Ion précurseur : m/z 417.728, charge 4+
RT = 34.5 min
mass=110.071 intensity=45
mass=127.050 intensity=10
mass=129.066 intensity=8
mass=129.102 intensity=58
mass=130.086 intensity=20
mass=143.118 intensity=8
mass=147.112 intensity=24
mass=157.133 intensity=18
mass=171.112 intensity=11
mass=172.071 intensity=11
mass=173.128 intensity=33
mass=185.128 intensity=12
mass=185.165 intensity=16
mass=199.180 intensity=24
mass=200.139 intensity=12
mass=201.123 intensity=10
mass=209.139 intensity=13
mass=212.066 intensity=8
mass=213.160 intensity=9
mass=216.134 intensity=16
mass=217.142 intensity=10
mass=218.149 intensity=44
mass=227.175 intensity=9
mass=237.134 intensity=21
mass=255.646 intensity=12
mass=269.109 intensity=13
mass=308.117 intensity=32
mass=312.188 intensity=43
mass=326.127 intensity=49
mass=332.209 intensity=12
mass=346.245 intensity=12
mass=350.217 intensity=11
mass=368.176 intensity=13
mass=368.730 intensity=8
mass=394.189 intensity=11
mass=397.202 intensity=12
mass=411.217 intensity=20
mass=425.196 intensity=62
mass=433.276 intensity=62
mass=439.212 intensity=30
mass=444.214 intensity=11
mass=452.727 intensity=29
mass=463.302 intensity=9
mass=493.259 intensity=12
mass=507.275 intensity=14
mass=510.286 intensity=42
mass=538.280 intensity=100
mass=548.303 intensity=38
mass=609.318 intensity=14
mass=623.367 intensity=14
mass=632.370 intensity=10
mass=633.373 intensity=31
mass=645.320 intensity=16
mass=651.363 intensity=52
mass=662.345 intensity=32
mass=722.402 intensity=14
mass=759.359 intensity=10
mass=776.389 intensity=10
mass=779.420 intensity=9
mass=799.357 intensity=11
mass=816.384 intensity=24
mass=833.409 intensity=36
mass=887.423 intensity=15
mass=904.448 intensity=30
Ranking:
- LGMHVIIAGNNDSKAK: near certain
Mods: none | Theoretical neutral mass: 1666.8825 Da | Intensity explained: 78% | Cleavages seen: 13 of 15 | Source protein: Polyprenol dehydrogenase (DHRSX, Q8N5I4) | Observed mass: 1666.883 Da | Order not shown by the fragments: L1-G2, M3-H4
Identified fragments:
110.07 → H immonium
129.07 → int. AG
129.10 → y1-H2O
130.09 → y1-NH3
143.12 → a2
147.11 → y1
157.13 → int. IA-CO
171.11 → b2
172.07 → int. GN
185.13 → int. IA
185.17 → int. VI-CO
199.18 → int. II-CO
200.14 → y2-H2O
201.12 → y2-NH3
209.14 → int. HV-CO
213.16 → int. VI
216.13 → int. SK
217.14 → y4++
218.15 → y2
227.18 → int. II
237.13 → int. HV
326.13 → int. GMH
346.25 → y3
350.22 → int. HVI
368.18 → int. MHV
411.22 → a4
425.20 → int. GMHV
433.28 → y4
439.21 → b4
444.21 → y9-NH3++
452.73 → y9++
463.30 → int. HVII
510.29 → a5
538.28 → b5
548.30 → y5
623.37 → a6
645.32 → y6-NH3
651.36 → b6
662.35 → y6
759.36 → y7-NH3
776.39 → y7
816.38 → y8-NH3
833.41 → y8
887.42 → y9-NH3
904.45 → y9

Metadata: The sample was taken from Homo sapiens. Protein digestion was performed with trypsin. Fragmentation technique: HCD.